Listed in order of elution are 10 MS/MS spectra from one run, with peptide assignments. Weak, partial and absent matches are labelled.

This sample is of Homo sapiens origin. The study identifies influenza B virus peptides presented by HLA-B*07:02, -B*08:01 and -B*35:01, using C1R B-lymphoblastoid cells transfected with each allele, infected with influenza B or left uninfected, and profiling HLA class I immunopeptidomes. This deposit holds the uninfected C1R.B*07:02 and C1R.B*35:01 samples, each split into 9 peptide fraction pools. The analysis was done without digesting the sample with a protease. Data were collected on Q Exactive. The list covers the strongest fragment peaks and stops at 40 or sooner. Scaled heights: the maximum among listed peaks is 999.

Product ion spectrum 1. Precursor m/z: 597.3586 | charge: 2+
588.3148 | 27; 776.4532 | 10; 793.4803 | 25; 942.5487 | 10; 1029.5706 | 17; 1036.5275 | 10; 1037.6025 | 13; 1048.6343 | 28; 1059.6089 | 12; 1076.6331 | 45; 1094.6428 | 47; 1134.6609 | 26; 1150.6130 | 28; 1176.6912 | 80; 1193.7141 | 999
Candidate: RPRPSAKPSVV (probable)
Modifications: none
Chemical formula: C52H92N18O14
Calculated monoisotopic mass: 1192.7040 Da
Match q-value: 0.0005
Protein's organism: Homo sapiens
Neutral mass: 1192.703 Da
Residues whose order the peaks leave open: P2-K7, P8-V10
Explained peaks: 1193.7141 -> precursor | 1076.6331 -> b10 | 1048.6343 -> a10 | 793.4803 -> b7 | 1037.6025 -> y10 | 1059.6089 -> b10-NH3 | 776.4532 -> b7-NH3

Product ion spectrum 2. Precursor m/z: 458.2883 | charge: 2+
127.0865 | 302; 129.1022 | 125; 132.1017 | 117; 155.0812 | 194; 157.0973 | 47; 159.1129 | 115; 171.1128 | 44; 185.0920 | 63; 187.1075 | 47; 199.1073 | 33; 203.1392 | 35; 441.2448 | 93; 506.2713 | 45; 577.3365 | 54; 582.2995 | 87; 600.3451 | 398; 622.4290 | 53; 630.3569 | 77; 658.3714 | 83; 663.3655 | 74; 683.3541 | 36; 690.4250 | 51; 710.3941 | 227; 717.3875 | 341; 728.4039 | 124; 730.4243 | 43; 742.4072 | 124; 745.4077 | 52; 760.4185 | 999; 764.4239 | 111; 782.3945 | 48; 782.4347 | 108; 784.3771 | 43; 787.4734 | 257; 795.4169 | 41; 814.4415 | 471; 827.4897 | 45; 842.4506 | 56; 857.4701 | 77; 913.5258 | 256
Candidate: KPLLM[Oxidation]GKI (outside chance); alternatively KPLLGM[Oxidation]KI (outside chance); alternatively KPLLKAVM[Oxidation] (outside chance)
The evidence is split between these peptides.
Neutral mass: 914.562 Da
Explained peaks, assuming the first: 787.4734 -> y7 | 132.1017 -> y1 | 577.3365 -> y5 | 690.4250 -> y6

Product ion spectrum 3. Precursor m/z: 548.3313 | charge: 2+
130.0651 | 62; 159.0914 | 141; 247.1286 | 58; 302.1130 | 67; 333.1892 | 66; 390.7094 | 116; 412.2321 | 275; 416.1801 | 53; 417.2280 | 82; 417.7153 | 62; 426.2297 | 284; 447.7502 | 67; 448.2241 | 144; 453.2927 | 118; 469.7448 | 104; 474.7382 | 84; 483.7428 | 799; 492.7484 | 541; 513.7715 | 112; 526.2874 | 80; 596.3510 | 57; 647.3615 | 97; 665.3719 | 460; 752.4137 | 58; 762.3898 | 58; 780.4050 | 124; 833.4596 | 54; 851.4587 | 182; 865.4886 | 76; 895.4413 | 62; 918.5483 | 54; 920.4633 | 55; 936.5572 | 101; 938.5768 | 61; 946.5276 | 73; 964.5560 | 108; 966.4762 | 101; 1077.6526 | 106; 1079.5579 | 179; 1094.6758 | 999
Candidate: RPKDVPGTLL (probable)
Modifications: none
Chemical formula: C49H86N14O14
Calculated monoisotopic mass: 1094.6448 Da
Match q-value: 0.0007
Protein's organism: Homo sapiens
Neutral mass: 1094.648 Da
Residues whose order the peaks leave open: R1-V5, P6-T8
Explained peaks: 851.4587 -> b8 | 964.5560 -> b9 | 936.5572 -> a9 | 417.2280 -> b8-H2O++ | 596.3510 -> b5 | 833.4596 -> b8-H2O

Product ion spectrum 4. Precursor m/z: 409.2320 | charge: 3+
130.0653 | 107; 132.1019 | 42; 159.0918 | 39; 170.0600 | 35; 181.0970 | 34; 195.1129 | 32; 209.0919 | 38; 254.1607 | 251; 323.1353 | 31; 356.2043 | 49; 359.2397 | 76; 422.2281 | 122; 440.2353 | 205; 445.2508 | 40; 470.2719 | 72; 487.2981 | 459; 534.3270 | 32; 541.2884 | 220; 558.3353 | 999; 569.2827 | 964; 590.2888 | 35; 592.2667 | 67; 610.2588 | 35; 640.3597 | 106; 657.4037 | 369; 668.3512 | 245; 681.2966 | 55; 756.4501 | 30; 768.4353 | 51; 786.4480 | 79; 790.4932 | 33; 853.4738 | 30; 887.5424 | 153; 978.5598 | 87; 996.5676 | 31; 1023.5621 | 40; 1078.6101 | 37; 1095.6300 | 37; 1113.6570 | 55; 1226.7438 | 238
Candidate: RPWEVAQRAL (secure)
Modifications: none
Chemical formula: C55H88N18O14
Calculated monoisotopic mass: 1224.6727 Da
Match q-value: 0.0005
Protein's organism: Homo sapiens
Neutral mass: 1224.674 Da
Residues whose order the peaks leave open: R1-P2, R8-A9
Explained peaks: 558.3353 -> y5 | 569.2827 -> b4 | 487.2981 -> y4 | 657.4037 -> y6 | 254.1607 -> b2 | 668.3512 -> b5 | 541.2884 -> a4 | 440.2353 -> b3 | 422.2281 -> b3-H2O | 640.3597 -> a5 | 786.4480 -> y7 | 359.2397 -> y3 | 470.2719 -> y4-NH3 | 768.4353 -> y7-H2O | 356.2043 -> int. AQR | 132.1019 -> y1 | 159.0918 -> imm W

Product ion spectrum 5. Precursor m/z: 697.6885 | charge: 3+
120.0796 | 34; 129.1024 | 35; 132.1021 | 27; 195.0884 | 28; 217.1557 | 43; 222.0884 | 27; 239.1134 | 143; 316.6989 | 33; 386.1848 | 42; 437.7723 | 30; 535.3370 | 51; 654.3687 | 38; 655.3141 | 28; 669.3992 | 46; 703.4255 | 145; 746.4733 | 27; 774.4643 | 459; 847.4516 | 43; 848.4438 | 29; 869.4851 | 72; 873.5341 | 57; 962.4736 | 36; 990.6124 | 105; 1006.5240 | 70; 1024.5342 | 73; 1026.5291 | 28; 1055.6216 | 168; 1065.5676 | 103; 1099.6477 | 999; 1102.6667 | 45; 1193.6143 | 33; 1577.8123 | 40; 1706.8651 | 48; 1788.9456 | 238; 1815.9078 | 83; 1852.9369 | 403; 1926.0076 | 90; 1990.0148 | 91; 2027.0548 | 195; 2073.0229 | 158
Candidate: THFQLVQM[Oxidation]KDFRFSYK (probable)
Modifications: oxidation on M8
Chemical formula: C97H143N25O25S
Calculated monoisotopic mass: 2090.0408 Da
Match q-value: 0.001
Protein's organism: Homo sapiens
Neutral mass: 2090.044 Da
Residues whose order the peaks leave open: L5-K9, F11-K16
Explained peaks: 1852.9369 -> y14 | 1788.9456 -> y14-CH4SO | 239.1134 -> b2 | 1990.0148 -> y15 | 1926.0076 -> y15-CH4SO | 847.4516 -> y6 | 386.1848 -> b3 | 1577.8123 -> y12 | 962.4736 -> y7 | 129.1024 -> y1-H2O | 120.0796 -> imm F

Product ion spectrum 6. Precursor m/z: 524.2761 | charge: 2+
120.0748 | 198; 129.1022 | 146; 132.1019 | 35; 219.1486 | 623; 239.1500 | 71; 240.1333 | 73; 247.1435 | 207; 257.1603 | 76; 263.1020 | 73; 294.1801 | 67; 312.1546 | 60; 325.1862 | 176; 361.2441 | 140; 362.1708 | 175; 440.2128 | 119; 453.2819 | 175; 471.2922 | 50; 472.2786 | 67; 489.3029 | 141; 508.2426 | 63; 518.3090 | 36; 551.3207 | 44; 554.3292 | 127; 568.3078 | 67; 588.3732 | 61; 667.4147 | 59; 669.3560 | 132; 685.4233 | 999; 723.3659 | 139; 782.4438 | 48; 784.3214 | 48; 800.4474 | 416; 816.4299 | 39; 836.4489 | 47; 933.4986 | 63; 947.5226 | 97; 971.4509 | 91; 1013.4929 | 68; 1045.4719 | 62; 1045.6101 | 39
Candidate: NPIGDTGVKF (probable)
Modifications: none
Chemical formula: C47H74N12O15
Calculated monoisotopic mass: 1046.5397 Da
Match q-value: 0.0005
Protein's organism: Homo sapiens
Neutral mass: 1046.538 Da
Residues whose order the peaks leave open: G4-D5, T6-V8, K9-F10
Explained peaks: 325.1862 -> b3 | 723.3659 -> y7 | 294.1801 -> y2 | 933.4986 -> y9 | 836.4489 -> y8 | 551.3207 -> y5
Further peaks fit a co-eluting peptide: VFDPVQKTL, charge 2, m/z 523.80; its peaks: 132.1019 -> y1 | 247.1435 -> b2 | 361.2441 -> y3 | 362.1708 -> b3 | 489.3029 -> y4 | 588.3732 -> y5 | 685.4233 -> y6 | 800.4474 -> y7 | 947.5226 -> y8

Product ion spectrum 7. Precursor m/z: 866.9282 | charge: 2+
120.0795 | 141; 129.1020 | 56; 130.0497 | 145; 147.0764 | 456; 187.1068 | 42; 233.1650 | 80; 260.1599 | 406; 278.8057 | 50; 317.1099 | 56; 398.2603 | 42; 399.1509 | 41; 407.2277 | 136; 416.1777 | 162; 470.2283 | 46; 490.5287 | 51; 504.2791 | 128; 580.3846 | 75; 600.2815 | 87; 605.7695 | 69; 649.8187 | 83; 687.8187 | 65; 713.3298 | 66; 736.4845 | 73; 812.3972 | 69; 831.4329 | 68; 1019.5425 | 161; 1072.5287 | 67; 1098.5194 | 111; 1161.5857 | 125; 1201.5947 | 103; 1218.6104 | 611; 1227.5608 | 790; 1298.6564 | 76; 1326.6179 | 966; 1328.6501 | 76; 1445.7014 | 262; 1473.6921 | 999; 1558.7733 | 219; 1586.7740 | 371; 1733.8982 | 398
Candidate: VSNDVGPGRSEEVFLQ (secure)
Modifications: none
Chemical formula: C74H117N21O27
Calculated monoisotopic mass: 1731.8428 Da
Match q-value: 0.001
Protein's organism: Homo sapiens
Neutral mass: 1731.842 Da
Residues whose order the peaks leave open: V1-S2, N3-D4, P7-E11
Explained peaks: 1473.6921 -> b14 | 1326.6179 -> b13 | 1227.5608 -> b12 | 1218.6104 -> y11 | 147.0764 -> y1 | 260.1599 -> y2 | 1586.7740 -> b15 | 1445.7014 -> a14 | 1558.7733 -> a15 | 416.1777 -> b4 | 130.0497 -> y1-NH3 | 120.0795 -> imm F | 407.2277 -> y3 | 1161.5857 -> y10 | 1098.5194 -> b11 | 1201.5947 -> y11-NH3 | 605.7695 -> b12-NH3++ | 317.1099 -> int. SND | 187.1068 -> b2 | 399.1509 -> b4-NH3

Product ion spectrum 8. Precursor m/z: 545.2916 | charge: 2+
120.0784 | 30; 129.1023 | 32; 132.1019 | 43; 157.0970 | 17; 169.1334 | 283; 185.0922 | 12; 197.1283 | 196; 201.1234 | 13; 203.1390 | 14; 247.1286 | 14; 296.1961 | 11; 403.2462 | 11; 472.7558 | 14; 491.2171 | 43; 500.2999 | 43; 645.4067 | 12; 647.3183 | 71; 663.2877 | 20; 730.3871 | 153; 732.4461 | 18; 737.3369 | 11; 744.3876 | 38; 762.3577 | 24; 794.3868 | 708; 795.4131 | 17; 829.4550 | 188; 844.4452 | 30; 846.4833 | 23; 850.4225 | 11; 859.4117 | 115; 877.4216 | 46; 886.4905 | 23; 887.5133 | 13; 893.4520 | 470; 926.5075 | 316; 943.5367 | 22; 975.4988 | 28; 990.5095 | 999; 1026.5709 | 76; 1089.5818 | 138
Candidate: VPVFRPM[Oxidation]DL (secure)
Modifications: oxidation on M7
Chemical formula: C50H80N12O13S
Calculated monoisotopic mass: 1088.5689 Da
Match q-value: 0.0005
Protein's organism: Homo sapiens
Neutral mass: 1088.569 Da
Residues whose order the peaks leave open: P6-M7
Explained peaks: 990.5095 -> y8 | 794.3868 -> y6 | 893.4520 -> y7 | 926.5075 -> y8-CH4SO | 169.1334 -> a2 | 197.1283 -> b2 | 829.4550 -> y7-CH4SO | 730.3871 -> y6-CH4SO | 1089.5818 -> precursor | 647.3183 -> y5 | 491.2171 -> y4 | 132.1019 -> y1 | 500.2999 -> int. PVFR | 744.3876 -> int. PVFRPM[Oxidation] | 120.0784 -> imm F | 247.1286 -> y2 | 296.1961 -> b3 | 403.2462 -> int. VFR

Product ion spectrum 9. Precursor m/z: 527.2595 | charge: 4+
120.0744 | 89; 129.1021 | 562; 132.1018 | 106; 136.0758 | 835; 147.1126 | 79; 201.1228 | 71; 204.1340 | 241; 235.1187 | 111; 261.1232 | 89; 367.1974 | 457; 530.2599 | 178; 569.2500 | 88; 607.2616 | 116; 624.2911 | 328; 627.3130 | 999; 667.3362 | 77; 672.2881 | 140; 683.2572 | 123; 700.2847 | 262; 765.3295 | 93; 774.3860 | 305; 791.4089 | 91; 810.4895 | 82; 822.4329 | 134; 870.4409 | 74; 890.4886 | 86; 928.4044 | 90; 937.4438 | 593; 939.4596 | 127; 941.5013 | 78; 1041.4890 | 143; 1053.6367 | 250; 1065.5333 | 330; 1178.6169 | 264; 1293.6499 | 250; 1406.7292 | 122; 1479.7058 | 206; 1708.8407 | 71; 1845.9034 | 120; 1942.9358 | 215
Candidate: YPHNGMIDLKYFPYYGK (secure)
Modifications: none
Chemical formula: C102H140N22O25S
Calculated monoisotopic mass: 2105.0081 Da
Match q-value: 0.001
Protein's organism: Homo sapiens
Neutral mass: 2105.009 Da
Residues whose order the peaks leave open: N4-G5
Explained peaks: 627.3130 -> y5 | 136.0758 -> imm Y | 937.4438 -> y7 | 129.1021 -> y1-H2O | 367.1974 -> y3 | 1065.5333 -> y8 | 774.3860 -> y6 | 1178.6169 -> y9 | 700.2847 -> b6 | 1293.6499 -> y10 | 204.1340 -> y2 | 1942.9358 -> y16 | 1479.7058 -> b12 | 530.2599 -> y4 | 1041.4890 -> b9 | 672.2881 -> a6 | 683.2572 -> b6-NH3 | 1406.7292 -> y11 | 1845.9034 -> y15 | 235.1187 -> int. PH | 928.4044 -> b8 | 261.1232 -> b2 | 569.2500 -> b5 | 147.1126 -> y1 | 1708.8407 -> y14

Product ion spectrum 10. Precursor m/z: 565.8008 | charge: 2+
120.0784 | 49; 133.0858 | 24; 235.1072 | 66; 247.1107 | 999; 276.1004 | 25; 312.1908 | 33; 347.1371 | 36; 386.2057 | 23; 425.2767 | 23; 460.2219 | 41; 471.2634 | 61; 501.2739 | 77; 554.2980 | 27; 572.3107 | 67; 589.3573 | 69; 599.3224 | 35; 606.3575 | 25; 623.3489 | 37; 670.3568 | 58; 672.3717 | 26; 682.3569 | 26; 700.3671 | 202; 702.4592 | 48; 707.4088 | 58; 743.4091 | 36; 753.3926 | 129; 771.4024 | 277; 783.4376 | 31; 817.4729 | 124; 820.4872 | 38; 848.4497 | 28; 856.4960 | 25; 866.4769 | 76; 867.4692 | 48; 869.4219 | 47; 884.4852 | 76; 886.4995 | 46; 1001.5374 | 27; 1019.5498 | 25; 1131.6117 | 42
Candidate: TPLLM[Oxidation]QALPM (secure)
Modifications: oxidation on M5
Chemical formula: C50H87N11O14S2
Calculated monoisotopic mass: 1129.5875 Da
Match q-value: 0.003
Protein's organism: Homo sapiens
Neutral mass: 1129.587 Da
Residues whose order the peaks leave open: T1-L3, P9-M10
Explained peaks: 247.1107 -> y2 | 771.4024 -> b7 | 700.3671 -> b6 | 753.3926 -> b7-H2O | 866.4769 -> b8-H2O | 884.4852 -> b8 | 572.3107 -> b5 | 471.2634 -> int. PLLM[Oxidation] | 670.3568 -> int. PLLM[Oxidation]QA | 707.4088 -> b7-CH4SO | 867.4692 -> b8-NH3 | 460.2219 -> int. LM[Oxidation]QA | 820.4872 -> b8-CH4SO | 743.4091 -> a7 | 347.1371 -> int. M[Oxidation]QA | 599.3224 -> int. PLLM[Oxidation]Q | 312.1908 -> b3 | 554.2980 -> b5-H2O | 672.3717 -> a6 | 682.3569 -> b6-H2O | 276.1004 -> int. M[Oxidation]Q | 856.4960 -> a8 | 425.2767 -> b4